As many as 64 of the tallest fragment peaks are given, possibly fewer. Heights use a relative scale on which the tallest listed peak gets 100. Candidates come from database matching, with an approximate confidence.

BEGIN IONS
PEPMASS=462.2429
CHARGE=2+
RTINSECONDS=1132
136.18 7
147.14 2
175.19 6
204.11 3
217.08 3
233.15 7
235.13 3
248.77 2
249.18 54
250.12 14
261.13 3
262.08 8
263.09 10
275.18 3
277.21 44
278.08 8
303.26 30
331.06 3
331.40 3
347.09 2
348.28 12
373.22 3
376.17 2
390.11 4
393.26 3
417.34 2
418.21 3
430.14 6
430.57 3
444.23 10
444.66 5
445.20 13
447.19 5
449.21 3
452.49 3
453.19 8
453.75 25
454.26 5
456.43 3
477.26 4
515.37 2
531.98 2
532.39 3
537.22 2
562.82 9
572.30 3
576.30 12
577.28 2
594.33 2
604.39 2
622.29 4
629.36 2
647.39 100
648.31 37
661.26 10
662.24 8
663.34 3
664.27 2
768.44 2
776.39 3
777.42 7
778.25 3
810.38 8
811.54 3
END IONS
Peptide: LYAETAQK (confidence 99%)
Mods: none | Molecular formula: C41H66N10O14 | Calculated monoisotopic mass: 922.4760 Da | Precursor error: -5.1 ppm | Intensity explained: 54% | Cleavages seen: 6 of 7 | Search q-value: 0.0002 | Order not fixed by the main ion series: T5-A6
Fragment assignments: 136.18: Y immonium; 147.14: y1; 249.18: a2; 275.18: y2; 277.21: b2; 348.28: b3; 453.19: precursor-H2O²⁺; 477.26: b4; 576.30: y5; 577.28: y5 iso1; 629.36: y6-H2O; 647.39: y6; 648.31: y6 iso1; 777.42: b7; 778.25: b7 iso1; 810.38: y7; 811.54: y7 iso1

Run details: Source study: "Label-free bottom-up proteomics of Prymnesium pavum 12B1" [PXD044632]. Sample from Prymnesium parvum. Sample details: strain: 12B1; material: lyophilized cell pellet; extract: tryptic peptides (urea/SDS lysate). Cleaved with trypsin. Fragment spectra were generated by CID and measured on Orbitrap Fusion. Fragment masses are of low resolution, good to about 0.5 m/z.